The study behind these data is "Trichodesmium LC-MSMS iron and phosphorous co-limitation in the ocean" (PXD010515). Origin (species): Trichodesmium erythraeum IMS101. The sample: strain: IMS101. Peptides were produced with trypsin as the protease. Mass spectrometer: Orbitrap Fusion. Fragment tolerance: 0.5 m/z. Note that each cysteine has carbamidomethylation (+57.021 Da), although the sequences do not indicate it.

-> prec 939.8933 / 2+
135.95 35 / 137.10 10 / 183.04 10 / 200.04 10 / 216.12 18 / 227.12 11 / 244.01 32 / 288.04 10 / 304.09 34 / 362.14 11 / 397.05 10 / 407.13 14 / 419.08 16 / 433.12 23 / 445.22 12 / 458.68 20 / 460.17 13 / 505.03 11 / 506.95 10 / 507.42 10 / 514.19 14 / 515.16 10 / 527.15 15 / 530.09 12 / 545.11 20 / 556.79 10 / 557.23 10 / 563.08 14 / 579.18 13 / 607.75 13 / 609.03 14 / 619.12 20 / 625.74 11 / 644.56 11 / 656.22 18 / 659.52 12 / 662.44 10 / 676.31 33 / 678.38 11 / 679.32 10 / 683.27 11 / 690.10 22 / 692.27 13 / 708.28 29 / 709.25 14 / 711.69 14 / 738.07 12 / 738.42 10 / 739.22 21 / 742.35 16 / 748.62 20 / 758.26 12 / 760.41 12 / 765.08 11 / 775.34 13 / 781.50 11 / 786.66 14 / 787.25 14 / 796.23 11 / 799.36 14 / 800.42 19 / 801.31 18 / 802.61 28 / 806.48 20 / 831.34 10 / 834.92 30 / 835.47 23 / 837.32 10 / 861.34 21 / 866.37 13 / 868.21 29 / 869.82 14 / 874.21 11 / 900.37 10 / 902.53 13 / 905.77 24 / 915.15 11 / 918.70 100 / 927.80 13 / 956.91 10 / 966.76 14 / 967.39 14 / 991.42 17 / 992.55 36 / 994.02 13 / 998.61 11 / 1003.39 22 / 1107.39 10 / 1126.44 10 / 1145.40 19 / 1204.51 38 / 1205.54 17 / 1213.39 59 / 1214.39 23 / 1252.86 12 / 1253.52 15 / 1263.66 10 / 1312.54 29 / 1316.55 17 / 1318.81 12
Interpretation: GWYCVSCEEFKEER, probability 0.99
Mods: only the fixed ones | Theoretical neutral mass: 1877.7713 Da | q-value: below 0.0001 | Source protein: Methionine--tRNA ligase (metG, Q114L1) | Species: Trichodesmium erythraeum | Neutral mass: 1877.772 Da
Peak annotations: 135.95 = imm. Y, 216.12 = a2, 244.01 = b2, 304.09 = y2, 407.13 = b3, 433.12 = y3, 708.28 = y5, 709.25 = y5 isotope, 837.32 = y6, 1126.44 = y8, 1213.39 = y9, 1214.39 = y9 isotope, 1312.54 = y10